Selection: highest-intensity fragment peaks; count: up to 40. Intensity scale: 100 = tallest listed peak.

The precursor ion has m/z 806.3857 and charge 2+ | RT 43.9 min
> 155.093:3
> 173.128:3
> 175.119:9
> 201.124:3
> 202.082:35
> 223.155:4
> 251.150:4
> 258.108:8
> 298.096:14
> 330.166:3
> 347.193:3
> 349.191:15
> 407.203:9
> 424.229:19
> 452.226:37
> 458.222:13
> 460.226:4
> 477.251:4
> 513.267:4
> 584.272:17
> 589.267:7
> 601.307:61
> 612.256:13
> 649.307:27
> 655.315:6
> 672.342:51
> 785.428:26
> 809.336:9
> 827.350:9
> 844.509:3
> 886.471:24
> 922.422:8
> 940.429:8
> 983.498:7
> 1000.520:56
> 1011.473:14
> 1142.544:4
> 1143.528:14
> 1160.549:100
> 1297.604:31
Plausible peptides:
  SNIHC[Carbamidomethyl]NTIAPNAGSR, 99%
Modified residues: carbamidomethylation on C5
Elemental formula: C64H106N24O23S
Precursor mass error: -0.9 ppm
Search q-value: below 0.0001
Source protein: Peroxisomal multifunctional enzyme type 2 (HSD17B4, P51659)
Residues: 185-199
Taxon: Homo sapiens
Neutral mass: 1610.757 Da
Order not fixed by the main ion series: S1-N2, P10-S14
Peak annotations:
y1 175.119
b2 202.082
int(IH-CO) 223.155
int(IH) 251.150
int(HC[Carbamidomethyl]) 298.096
a4 424.229
b4 452.226
y6 601.307
b5 612.256
y12++ 649.307
y7-NH3 655.315
y7 672.342
y8 785.428
b7-H2O 809.336
b7 827.350
y9 886.471
b8-H2O 922.422
b8 940.429
y10-NH3 983.498
y10 1000.520
b9 1011.473
y11-H2O 1142.544
y11-NH3 1143.528
y11 1160.549
y12 1297.604

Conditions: The sample was obtained from Homo sapiens. Sample conditions: material: primary meningeal cells; extract: tryptic digest, total proteome. enzyme=trypsin. Spectra were acquired on Q Exactive HF.